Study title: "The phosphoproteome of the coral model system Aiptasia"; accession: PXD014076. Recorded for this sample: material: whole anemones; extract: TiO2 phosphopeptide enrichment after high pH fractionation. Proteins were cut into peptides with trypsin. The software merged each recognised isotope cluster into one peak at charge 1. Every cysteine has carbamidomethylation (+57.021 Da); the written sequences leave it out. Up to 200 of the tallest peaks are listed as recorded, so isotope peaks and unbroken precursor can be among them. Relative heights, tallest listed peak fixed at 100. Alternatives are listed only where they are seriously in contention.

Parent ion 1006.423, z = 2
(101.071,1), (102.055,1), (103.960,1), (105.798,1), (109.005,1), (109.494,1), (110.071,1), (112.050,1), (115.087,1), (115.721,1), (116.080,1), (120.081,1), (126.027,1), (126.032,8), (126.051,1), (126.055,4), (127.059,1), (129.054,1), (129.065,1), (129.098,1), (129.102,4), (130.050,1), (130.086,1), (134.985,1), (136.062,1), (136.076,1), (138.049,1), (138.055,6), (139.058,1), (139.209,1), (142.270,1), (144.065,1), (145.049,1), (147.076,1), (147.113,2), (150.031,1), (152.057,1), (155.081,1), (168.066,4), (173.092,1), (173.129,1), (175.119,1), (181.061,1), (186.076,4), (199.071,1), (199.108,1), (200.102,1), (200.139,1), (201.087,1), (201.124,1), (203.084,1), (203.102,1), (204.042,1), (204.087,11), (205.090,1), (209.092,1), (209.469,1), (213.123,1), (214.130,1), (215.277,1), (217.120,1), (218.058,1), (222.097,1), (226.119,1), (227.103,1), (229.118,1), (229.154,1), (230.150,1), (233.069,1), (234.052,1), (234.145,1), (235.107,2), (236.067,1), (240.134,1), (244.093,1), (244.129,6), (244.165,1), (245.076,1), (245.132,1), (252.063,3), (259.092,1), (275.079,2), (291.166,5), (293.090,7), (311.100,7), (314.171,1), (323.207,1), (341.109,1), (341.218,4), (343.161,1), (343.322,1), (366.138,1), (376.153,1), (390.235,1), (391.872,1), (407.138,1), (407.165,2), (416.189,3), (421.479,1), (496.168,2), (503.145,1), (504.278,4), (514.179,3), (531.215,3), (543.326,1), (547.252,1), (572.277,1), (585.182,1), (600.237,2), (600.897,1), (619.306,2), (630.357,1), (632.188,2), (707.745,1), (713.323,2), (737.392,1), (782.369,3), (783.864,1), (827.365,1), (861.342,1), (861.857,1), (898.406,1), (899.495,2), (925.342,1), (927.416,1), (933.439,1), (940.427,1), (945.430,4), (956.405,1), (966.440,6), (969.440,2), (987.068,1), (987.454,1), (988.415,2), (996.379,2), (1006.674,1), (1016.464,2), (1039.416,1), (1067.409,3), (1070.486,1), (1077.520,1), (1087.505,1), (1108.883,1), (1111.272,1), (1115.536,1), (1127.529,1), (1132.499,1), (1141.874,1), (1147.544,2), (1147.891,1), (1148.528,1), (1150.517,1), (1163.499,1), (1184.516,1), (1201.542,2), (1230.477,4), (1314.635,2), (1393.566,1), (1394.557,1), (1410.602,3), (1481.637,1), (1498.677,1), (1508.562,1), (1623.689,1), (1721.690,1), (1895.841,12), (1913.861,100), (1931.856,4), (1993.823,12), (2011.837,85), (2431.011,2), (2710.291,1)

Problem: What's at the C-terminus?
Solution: Lysine, symbol K.

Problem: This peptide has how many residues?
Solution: The peptide has 18 residues.

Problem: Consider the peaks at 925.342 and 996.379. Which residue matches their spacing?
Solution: The gap amounts to 71.037; the matching residue is alanine (A) at residue mass 71.037.

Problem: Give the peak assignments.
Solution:
* 147.113 = y1+ +K
* 234.145 = y2+ +S
* 291.166 = y3+ +G
* 390.235 = y4+ +V
* 504.278 = y5+ +N
* 619.306 = y6+ +D
* 782.369 = y7+ +Y
* 945.430 = y8+ +Y
* 1016.464 = y9+ +A
* 1087.505 = y10+ +A
* 1201.542 = y11+ +N
* 1314.635 = y12+ +I
* 1481.637 = y13+ +S[+79.9663]
* 214.130 = b2+ +RG
* 416.189 = b4+ +SD
* 531.215 = b5+ +D
* 925.342 = b8+ +S[+79.9663]IN
* 996.379 = b9+ +A
* 1067.409 = b10+ +A
* 1230.477 = b11+ +Y
* 1508.562 = b13+ +YD
* 1721.690 = b15+ +NV
* 861.342 = b15++
* 129.102 = y1-H2O+
* 130.086 = y1-NH3+
* 217.120 = y2-NH3+
* 927.416 = y8-H2O+
* 1070.486 = y10-NH3+
* 1184.516 = y11-NH3+
* 1498.677 = y14-H3PO4+
* 600.237 = b6-H3PO4+
* 713.323 = b7-H3PO4+
* 827.365 = b8-H3PO4+
* 898.406 = b9-H3PO4+
* 969.440 = b10-H3PO4+
* 1132.499 = b11-H3PO4+
* 1410.602 = b13-H3PO4+
* 1623.689 = b15-H3PO4+
* 1039.416 = a10+
* 2011.837 = p+
* 136.076 = immonium Y

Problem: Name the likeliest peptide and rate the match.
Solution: RGSDDS[+79.9663]INAAYYDNVGSK - 99%

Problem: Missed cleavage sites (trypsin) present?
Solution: 1 altogether: after R1.

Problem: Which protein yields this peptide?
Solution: Uncharacterized protein (A0A913Y8P7), residues 2297 to 2314.